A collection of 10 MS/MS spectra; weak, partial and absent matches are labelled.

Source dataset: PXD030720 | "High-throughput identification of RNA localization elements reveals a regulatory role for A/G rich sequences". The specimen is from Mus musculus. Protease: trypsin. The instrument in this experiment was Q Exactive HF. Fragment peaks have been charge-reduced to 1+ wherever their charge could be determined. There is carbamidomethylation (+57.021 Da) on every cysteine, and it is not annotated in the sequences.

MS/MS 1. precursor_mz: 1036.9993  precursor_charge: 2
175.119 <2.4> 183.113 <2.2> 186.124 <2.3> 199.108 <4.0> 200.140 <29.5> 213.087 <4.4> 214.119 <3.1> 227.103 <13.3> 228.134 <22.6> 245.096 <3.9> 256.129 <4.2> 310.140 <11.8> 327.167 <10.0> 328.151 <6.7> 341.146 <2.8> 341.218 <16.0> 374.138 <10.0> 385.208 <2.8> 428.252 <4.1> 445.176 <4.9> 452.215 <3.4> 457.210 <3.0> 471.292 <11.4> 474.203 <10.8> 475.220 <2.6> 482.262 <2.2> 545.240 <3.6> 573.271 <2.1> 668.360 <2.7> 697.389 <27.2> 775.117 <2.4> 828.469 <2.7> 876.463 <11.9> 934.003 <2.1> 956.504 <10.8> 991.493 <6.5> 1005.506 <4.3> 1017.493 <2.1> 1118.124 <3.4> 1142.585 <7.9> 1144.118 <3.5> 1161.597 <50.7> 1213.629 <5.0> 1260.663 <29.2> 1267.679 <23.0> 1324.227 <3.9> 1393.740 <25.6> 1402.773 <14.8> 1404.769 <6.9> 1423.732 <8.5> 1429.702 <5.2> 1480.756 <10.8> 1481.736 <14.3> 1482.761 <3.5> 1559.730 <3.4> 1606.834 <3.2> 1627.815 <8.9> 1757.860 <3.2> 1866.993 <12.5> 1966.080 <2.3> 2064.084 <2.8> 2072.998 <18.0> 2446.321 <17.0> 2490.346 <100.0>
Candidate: [Acetyl]-AAAAM[Oxidation]AVSEAWPELELAER
P(correct): 90%
Mass error: -2.1 ppm
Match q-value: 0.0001
Organism: Mus musculus
Observed mass: 2071.984 Da
Stretches of unproven order: A1-A3, S8-E9, P12-E18
Peak identities: 175.119 is y1 | 956.504 is y8 | 1142.585 is y9 | 1213.629 is y10 | 1429.702 is y12 | 256.129 is b3 | 327.167 is b4 | 474.203 is b5 | 545.240 is b6 | 228.134 is a3 | 2072.998 is prec
Another precursor seems to contribute: APM[Oxidation]EFGYVGIDSILEQMR [z=2] - 445.176 is b4 | 876.463 is y7 | 991.493 is y8 | 1161.597 is y10 | 1260.663 is y11 | 1423.732 is y12 | 1480.756 is y13 | 1627.815 is y14

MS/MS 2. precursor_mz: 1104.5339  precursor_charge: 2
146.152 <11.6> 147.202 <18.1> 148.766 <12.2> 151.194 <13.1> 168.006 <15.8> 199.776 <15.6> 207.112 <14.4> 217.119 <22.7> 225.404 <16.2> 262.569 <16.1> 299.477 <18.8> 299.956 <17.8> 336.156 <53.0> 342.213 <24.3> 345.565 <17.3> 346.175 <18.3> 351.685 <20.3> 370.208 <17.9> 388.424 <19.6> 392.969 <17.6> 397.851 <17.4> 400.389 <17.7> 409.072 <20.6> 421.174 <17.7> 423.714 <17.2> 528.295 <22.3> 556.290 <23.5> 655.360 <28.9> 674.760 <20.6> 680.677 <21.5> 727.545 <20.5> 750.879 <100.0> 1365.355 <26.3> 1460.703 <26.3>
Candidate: AGLGAWVEKPTEQDQFSFTP
P(correct): 60%
Alternative assignments: something else (confidence 40%)
Observed mass: 2207.053 Da
Peak identities: 217.119 is y2 | 370.208 is b5 | 556.290 is b6 | 655.360 is b7 | 346.175 is y3-H2O | 342.213 is a5 | 528.295 is a6

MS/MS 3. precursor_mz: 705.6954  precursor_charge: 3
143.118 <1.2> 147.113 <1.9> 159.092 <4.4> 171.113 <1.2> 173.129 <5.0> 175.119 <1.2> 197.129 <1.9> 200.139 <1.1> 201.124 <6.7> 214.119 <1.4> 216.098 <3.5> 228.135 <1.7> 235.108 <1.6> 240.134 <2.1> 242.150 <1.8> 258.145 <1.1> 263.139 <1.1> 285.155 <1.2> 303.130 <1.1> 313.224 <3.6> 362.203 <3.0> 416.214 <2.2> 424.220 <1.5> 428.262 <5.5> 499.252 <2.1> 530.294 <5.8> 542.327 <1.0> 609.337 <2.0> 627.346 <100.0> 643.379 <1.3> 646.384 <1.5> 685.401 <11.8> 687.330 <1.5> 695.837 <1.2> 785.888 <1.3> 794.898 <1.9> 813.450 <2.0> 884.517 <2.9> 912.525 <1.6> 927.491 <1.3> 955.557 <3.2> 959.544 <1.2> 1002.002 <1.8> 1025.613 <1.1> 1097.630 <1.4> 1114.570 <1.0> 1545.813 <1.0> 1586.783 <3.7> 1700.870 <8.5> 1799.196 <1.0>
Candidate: LSSQLSEEKWNSVPPASAGK
P(correct): 90%
Mass error: -0.0 ppm
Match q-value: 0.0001
Organism: Mus musculus
Observed mass: 2114.064 Da
Stretches of unproven order: L1-S2, S3-Q4, S6-W10, S12-V13, P15-A16, S17-G19
Peak identities: 147.113 is y1 | 362.203 is y4 | 530.294 is y6 | 627.346 is y7 | 813.450 is y9 | 927.491 is y10 | 1586.783 is y15 | 201.124 is b2 | 416.214 is b4 | 258.145 is y3-NH3 | 609.337 is y7-H2O | 173.129 is a2 | 197.129 is internal-VP | 216.098 is internal-SQ | 242.150 is internal-QL | 303.130 is internal-SSQ | 424.220 is internal-PPASA | 159.092 is immonium W

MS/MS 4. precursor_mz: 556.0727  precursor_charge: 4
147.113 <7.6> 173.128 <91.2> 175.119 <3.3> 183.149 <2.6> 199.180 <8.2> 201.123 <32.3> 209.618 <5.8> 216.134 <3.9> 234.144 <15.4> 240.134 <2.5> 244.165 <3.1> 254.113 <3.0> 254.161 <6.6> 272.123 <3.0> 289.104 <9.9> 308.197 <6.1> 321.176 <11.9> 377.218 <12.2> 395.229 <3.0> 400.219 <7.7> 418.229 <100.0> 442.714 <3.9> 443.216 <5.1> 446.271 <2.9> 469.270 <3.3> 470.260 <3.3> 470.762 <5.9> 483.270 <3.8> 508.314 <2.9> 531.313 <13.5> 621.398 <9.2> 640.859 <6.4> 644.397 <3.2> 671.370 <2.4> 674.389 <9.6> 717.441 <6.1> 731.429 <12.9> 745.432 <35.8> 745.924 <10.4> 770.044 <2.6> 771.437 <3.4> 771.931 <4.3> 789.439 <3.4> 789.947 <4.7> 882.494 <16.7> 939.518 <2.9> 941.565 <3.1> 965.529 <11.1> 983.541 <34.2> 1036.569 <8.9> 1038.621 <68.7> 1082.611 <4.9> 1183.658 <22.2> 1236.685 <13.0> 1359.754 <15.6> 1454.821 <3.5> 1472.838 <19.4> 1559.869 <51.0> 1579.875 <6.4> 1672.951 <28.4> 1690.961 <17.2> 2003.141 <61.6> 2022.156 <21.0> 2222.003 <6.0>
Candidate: TVPRPTPPVHTPPLSLIPSSK
P(correct): 98%
Mass error: -0.6 ppm
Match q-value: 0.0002
Organism: Mus musculus
Observed mass: 2220.262 Da
Stretches of unproven order: T1-V2, P3-P7, P8-H10, P13-L14
Peak identities: 147.113 is y1 | 234.144 is y2 | 321.176 is y3 | 418.229 is y4 | 209.618 is y4++ | 531.313 is y5 | 644.397 is y6 | 731.429 is y7 | 941.565 is y9 | 1038.621 is y10 | 1472.838 is y14 | 674.389 is y19+++ | 201.123 is b2 | 1082.611 is b10 | 1183.658 is b11 | 640.859 is b12++ | 745.924 is b14++ | 789.439 is b15++ | 1690.961 is b16 | 216.134 is y2-H2O | 400.219 is y4-H2O | 2003.141 is y19-H2O | 1359.754 is b13-H2O | 1559.869 is b15-H2O | 1672.951 is b16-H2O | 173.128 is a2 | 254.113 is internal-PSS-H2O | 254.161 is internal-PR | 272.123 is internal-PSS | 308.197 is internal-PPL | 395.229 is internal-TPPV | 508.314 is internal-PPLSL | 621.398 is internal-PPLSLI | 789.947 is b15++ 13C

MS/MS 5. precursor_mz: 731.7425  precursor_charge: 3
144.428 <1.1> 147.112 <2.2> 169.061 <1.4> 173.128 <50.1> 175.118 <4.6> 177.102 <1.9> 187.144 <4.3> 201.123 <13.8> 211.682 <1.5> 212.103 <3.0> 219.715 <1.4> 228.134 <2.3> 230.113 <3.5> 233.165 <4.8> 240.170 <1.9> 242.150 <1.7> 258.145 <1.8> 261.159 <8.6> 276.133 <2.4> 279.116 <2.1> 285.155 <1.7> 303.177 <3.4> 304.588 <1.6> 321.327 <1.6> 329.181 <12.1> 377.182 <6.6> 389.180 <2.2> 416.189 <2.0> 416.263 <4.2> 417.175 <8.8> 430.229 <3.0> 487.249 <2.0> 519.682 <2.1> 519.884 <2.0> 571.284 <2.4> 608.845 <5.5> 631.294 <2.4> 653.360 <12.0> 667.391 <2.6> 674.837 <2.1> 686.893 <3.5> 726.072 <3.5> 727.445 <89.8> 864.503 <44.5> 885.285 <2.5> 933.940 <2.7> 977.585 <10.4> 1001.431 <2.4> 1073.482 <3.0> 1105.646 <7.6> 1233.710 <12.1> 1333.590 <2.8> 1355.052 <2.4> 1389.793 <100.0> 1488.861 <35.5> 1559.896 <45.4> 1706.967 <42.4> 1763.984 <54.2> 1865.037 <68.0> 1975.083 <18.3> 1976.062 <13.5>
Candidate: SLQTGFAVGVQQLHPTLIQR
P(correct): 99%
Mass error: -0.4 ppm
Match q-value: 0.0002
Organism: Mus musculus
Observed mass: 2192.206 Da
Stretches of unproven order: S1-L2, G9-V10, P15-L17
Peak identities: 175.118 is y1 | 303.177 is y2 | 416.263 is y3 | 727.445 is y6 | 864.503 is y7 | 977.585 is y8 | 1105.646 is y9 | 1233.710 is y10 | 1389.793 is y12 | 1488.861 is y13 | 1559.896 is y14 | 1706.967 is y15 | 1763.984 is y16 | 1865.037 is y17 | 201.123 is b2 | 329.181 is b3 | 430.229 is b4 | 487.249 is b5 | 608.845 is y10-NH3++ | 686.893 is y12-NH3++ | 1975.083 is y18-H2O | 1976.062 is y18-NH3 | 173.128 is a2 | 726.072 is prec-NH3+++ | 212.103 is internal-QT-H2O | 228.134 is internal-VQ | 230.113 is internal-QT | 242.150 is internal-LQ | 276.133 is internal-GFA | 285.155 is internal-GVQ | 377.182 is internal-TGFA

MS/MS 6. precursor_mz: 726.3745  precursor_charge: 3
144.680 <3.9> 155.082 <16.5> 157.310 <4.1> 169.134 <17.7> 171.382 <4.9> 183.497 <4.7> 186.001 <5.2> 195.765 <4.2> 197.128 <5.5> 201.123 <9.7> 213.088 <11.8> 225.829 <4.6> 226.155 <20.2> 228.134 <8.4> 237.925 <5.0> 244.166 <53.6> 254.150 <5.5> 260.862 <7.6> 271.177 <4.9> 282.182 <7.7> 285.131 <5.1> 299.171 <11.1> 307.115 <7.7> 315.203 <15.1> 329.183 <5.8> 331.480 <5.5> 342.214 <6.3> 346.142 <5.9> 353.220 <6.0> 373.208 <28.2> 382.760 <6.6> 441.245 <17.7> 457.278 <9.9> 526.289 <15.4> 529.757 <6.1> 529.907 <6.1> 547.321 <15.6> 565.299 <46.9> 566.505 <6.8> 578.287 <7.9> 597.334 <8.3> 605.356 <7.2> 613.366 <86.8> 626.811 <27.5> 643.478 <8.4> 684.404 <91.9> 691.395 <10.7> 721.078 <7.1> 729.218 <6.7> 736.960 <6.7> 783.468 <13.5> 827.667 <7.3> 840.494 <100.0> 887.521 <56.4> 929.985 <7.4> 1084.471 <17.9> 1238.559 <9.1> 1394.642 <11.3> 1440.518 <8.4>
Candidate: APDPAITESDSPGVGVAGVAAAPK
P(correct): 90%
Mass error: +0.2 ppm
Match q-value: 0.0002
Organism: Mus musculus
Observed mass: 2176.102 Da
Stretches of unproven order: A1-I6, T7-S11, P12-G13, G18-V19, P23-K24
Peak identities: 244.166 is y2 | 315.203 is y3 | 457.278 is y5 | 613.366 is y7 | 684.404 is y8 | 783.468 is y9 | 840.494 is y10 | 547.321 is y13++ | 565.299 is b6 | 1084.471 is b11 | 1238.559 is b13 | 1394.642 is b15 | 226.155 is y2-H2O | 155.082 is internal-PG | 213.088 is internal-PD | 228.134 is internal-GVA | 254.150 is internal-PGV | 282.182 is internal-PAI | 299.171 is internal-AGVA

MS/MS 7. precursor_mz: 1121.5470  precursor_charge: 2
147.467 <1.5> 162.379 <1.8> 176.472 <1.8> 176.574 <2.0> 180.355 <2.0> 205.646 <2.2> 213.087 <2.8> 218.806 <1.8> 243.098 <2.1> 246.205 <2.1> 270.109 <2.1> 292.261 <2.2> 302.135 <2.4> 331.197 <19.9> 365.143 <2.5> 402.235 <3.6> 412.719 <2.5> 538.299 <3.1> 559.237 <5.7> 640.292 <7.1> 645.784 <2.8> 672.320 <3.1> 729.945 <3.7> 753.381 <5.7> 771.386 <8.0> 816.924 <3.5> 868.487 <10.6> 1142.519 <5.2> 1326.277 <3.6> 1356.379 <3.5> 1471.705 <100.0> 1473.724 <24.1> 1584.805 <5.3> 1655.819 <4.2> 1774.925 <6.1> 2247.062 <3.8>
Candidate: VGETEAALPDDFEPQGALAPSK
P(correct): 90%
Mass error: -0.3 ppm
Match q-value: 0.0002
Organism: Mus musculus
Observed mass: 2241.079 Da
Stretches of unproven order: V1-A6, P9-E13, P14-L18, P20-K22
Peak identities: 331.197 is y3 | 402.235 is y4 | 868.487 is y9 | 1471.705 is y14 | 1584.805 is y15 | 1655.819 is y16 | 771.386 is b8 | 640.292 is b7-H2O | 753.381 is b8-H2O | 213.087 is internal-PD | 302.135 is internal-TEA | 538.299 is internal-PQGALA

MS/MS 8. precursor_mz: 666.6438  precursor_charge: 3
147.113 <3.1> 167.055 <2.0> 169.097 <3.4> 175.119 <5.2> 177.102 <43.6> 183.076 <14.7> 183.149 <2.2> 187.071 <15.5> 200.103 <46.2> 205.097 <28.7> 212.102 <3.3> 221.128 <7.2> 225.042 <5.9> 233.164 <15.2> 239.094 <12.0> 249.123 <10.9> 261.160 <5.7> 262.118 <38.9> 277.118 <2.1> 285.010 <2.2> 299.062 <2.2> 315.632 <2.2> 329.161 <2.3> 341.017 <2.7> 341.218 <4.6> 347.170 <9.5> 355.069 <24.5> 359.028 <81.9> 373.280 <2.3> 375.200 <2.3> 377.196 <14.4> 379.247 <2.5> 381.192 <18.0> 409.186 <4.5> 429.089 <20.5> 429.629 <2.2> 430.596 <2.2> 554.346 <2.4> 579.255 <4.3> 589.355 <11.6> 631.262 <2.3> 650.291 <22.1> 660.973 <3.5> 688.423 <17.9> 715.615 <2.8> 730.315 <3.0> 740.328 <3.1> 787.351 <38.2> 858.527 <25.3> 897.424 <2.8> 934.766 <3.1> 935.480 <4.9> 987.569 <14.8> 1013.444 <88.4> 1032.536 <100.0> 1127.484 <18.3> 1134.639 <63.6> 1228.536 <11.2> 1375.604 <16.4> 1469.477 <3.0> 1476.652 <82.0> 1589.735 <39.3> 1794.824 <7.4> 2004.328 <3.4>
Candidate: GFGFITFTNPEHASDAMR
P(correct): 99%
Mass error: -0.3 ppm
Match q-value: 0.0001
Organism: Mus musculus
Observed mass: 1996.910 Da
Stretches of unproven order: G1-F2, P10-E11, S14-D15, A16-M17
Peak identities: 175.119 is y1 | 377.196 is y3 | 579.255 is y5 | 650.291 is y6 | 787.351 is y7 | 1013.444 is y9 | 1127.484 is y10 | 1228.536 is y11 | 1375.604 is y12 | 1476.652 is y13 | 1589.735 is y14 | 897.424 is y16++ | 205.097 is b2 | 262.118 is b3 | 409.186 is b4 | 730.315 is y13-NH3++ | 177.102 is a2 | 381.192 is a4 | 660.973 is prec-NH3+++ | 187.071 is internal-DA | 212.102 is internal-NP | 221.128 is internal-TF-CO | 233.164 is internal-FI-CO | 249.123 is internal-TF | 261.160 is internal-FI

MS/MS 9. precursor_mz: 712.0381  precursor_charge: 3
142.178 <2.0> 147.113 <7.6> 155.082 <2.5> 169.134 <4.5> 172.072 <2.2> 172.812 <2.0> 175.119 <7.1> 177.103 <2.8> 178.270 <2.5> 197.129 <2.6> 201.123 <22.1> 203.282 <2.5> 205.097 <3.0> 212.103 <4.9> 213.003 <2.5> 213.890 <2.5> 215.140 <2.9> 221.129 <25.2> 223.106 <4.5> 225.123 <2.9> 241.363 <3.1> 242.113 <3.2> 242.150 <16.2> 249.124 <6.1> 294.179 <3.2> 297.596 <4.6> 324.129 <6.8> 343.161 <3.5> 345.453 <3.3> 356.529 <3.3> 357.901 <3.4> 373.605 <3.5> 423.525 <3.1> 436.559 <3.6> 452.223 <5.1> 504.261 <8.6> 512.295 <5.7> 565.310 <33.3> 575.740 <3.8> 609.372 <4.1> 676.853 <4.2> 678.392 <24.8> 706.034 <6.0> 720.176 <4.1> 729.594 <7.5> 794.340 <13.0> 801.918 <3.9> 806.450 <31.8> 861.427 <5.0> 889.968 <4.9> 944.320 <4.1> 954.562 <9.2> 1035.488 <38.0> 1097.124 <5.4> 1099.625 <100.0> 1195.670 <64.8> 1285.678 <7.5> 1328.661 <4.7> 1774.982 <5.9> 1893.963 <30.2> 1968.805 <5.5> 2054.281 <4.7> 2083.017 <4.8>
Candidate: SIIPTVGKGVM[Oxidation]EGNCVSLTR
P(correct): 60%
Alternative assignments: something else (confidence 40%)
Observed mass: 2133.092 Da
Peak identities: 175.119 is y1 | 1035.488 is y9 | 201.123 is b2 | 1099.625 is b11 | 1285.678 is b13 | 706.034 is prec-H2O+++

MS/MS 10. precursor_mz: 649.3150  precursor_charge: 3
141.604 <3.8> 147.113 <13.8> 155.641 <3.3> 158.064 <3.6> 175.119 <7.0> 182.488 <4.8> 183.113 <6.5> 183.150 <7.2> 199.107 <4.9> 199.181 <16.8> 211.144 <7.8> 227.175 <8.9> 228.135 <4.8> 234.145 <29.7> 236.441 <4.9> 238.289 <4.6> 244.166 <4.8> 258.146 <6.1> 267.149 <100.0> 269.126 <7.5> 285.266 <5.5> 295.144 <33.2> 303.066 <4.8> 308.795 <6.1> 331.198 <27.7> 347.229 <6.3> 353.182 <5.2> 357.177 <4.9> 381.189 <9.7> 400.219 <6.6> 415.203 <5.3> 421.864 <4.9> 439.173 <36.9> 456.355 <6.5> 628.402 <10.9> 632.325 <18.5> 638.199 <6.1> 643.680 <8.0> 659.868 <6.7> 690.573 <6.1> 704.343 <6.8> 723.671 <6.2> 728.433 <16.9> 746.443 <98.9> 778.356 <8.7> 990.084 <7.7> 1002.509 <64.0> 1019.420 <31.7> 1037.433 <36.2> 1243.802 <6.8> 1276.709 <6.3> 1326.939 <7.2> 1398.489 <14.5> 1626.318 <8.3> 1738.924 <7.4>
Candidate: DWHPLEDGSYGTQIISK
P(correct): 90%
Mass error: +0.7 ppm
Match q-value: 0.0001
Organism: Mus musculus
Observed mass: 1944.923 Da
Stretches of unproven order: D1-H3, P4-E6, D7-S9, G11-I14
Peak identities: 147.113 is y1 | 234.145 is y2 | 347.229 is y3 | 746.443 is y7 | 439.173 is b3 | 778.356 is b6 | 1037.433 is b9 | 728.433 is y7-H2O | 1019.420 is b9-H2O | 400.219 is internal-GTQI